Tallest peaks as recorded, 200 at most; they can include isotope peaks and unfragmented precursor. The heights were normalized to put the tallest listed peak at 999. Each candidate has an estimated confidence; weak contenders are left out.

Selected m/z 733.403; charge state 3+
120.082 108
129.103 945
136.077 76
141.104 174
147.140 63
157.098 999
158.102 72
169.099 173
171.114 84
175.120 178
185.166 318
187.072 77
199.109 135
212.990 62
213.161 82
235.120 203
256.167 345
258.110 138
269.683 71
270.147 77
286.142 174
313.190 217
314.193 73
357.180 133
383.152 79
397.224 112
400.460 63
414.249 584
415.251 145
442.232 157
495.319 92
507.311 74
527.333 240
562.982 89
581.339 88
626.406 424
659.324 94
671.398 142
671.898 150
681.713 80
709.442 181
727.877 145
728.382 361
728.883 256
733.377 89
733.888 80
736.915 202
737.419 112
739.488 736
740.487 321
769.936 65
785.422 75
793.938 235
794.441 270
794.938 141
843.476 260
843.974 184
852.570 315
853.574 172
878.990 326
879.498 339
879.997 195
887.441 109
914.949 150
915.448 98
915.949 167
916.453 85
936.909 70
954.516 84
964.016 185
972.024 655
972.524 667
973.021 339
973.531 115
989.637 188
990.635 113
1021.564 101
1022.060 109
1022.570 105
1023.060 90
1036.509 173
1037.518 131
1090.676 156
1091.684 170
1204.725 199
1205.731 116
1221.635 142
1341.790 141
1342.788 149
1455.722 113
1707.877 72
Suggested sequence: (carb)-LVGEAVNMHNTHIIVIPAAR (prob. 0.90)
Molecular formula: C96H160N30O27S; Theoretical neutral mass: 2197.1790 Da; Intensity explained: 77%; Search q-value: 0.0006; Species: Trichoplusia ni; Observed mass: 2197.187 Da; Residues whose order the peaks leave open: P17-A19
Peak identities:
129.103: a1+
141.104: internal PA-CO
157.098: b1+
158.102: b1+ isotope
169.099: internal PA
171.114: internal AV
175.120: y1+
185.166: internal IV-CO
187.072: internal GE
213.161: internal IV
256.167: b2+
258.110: internal GEA
286.142: internal VGE
313.190: b3+
314.193: b3+ isotope
357.180: internal VGEA
383.152: internal NMH
397.224: y4-NH3+
414.249: y4+
415.251: y4+ isotope
442.232: b4+
495.319: y9++
527.333: y5+
626.406: y6+
671.398: y12++
671.898: y12++ isotope
736.915: y13++
737.419: y13++ isotope
739.488: y7+
740.487: y7+ isotope
785.422: y14-NH3++
793.938: y14++
794.441: y14++ isotope
794.938: y14++ 2nd isotope
843.476: y15++
843.974: y15++ isotope
852.570: y8+
853.574: y8+ isotope
878.990: y16++
879.498: y16++ isotope
879.997: y16++ 2nd isotope
972.024: y18++
972.524: y18++ isotope
973.021: y18++ 2nd isotope
973.531: y18++ 3rd isotope
989.637: y9+
990.635: y9+ isotope
1021.564: y19++
1022.060: y19++ isotope
1022.570: y19++ 2nd isotope
1090.676: y10+
1091.684: y10+ isotope
1204.725: y11+
1205.731: y11+ isotope
1341.790: y12+
1342.788: y12+ isotope

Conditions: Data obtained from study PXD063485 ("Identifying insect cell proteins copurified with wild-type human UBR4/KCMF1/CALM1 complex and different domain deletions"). The sample originates from Trichoplusia ni. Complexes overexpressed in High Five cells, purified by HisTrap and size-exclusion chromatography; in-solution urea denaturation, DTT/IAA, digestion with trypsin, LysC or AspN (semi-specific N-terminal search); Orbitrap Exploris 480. Sample details: strain: High Five cells; material: purified recombinant human UBR4/KCMF1/CALM1 complex with copurified insect proteins; extract: HisTrap affinity and size-exclusion purification. Protease used: trypsin. Setup: Orbitrap Exploris 480, HCD.